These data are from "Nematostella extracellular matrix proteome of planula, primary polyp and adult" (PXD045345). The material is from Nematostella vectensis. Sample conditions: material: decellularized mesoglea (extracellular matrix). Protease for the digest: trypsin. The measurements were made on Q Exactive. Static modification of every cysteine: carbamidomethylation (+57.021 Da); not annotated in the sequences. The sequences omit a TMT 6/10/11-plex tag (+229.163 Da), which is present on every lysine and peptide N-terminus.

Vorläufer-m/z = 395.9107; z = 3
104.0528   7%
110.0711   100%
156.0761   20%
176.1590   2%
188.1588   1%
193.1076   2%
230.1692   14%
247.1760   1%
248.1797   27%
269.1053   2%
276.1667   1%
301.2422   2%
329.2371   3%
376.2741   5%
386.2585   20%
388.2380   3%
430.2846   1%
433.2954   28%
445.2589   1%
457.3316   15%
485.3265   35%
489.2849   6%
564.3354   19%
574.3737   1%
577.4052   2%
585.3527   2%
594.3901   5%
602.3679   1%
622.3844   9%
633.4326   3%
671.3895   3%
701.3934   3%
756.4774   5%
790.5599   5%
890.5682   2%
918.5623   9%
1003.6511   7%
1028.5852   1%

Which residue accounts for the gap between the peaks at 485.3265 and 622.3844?
Here the gap is 137.0579, a match for histidine (H) with its residue mass of 137.0589.

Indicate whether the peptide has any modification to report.
No modification to report.

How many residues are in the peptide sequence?
The peptide is 7 residues long.

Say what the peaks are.
y1 +K 376.2741 | y2 +G 433.2954 | y3 +M 564.3354 | y4 +H 701.3934 | b1 +V 329.2371 | b2 +G 386.2585 | b3 +V 485.3265 | b4 +H 622.3844 | a1 301.2422 | a3 457.3316 | a4 594.3901 | HM internal 269.1053 | imm. M 104.0528 | imm. H 110.0711 | tag ion 230.1692

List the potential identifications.
VGVHMGK
Certainty: 0.99